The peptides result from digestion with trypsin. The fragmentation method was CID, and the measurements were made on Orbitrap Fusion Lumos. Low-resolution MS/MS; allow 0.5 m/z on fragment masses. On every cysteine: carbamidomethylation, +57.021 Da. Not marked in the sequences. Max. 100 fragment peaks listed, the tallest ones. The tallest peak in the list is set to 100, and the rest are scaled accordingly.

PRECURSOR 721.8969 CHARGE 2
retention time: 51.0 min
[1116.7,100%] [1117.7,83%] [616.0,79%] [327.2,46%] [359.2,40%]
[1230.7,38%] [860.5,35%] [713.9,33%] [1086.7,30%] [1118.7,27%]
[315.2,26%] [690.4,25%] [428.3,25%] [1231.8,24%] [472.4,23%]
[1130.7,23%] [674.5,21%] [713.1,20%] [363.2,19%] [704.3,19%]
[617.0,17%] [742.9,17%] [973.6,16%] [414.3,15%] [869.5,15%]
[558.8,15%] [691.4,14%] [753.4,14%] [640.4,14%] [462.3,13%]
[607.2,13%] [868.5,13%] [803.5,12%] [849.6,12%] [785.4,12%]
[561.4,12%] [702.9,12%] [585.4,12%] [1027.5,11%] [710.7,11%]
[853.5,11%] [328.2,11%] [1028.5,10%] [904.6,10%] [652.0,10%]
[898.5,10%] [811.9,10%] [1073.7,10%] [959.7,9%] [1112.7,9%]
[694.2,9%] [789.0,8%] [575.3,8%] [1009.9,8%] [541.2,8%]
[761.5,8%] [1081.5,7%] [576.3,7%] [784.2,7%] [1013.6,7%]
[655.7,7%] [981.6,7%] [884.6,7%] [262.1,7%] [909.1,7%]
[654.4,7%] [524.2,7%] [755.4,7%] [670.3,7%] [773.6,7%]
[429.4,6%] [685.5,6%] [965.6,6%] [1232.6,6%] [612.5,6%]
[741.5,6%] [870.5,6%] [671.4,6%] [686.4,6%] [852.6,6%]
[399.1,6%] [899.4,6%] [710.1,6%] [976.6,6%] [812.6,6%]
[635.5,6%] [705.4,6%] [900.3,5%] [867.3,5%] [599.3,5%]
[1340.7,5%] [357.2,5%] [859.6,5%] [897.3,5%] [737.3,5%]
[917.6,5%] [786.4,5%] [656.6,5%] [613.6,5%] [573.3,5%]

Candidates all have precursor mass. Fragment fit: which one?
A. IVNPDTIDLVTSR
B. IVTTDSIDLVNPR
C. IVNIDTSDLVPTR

(A)
b and y ions that find a matching peak: 16 for A, 6 for B and 9 for C.

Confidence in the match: 0.99
Labelled peaks: 262.1 is y2, 363.2 is y3, 462.3 is y4, 575.3 is y5, 690.4 is y6, 803.5 is y7, 904.6 is y8, 1116.7 is y10, 558.8 is y10^2+, 1230.7 is y11, 616.0 is y11^2+, 327.2 is b3, 640.4 is b6, 753.4 is b7, 868.5 is b8, 981.6 is b9, 713.1 is prec-18^2+, 713.9 is prec-17^2+, 691.4 is y6 isotope, 1117.7 is y10 isotope, 1231.8 is y11 isotope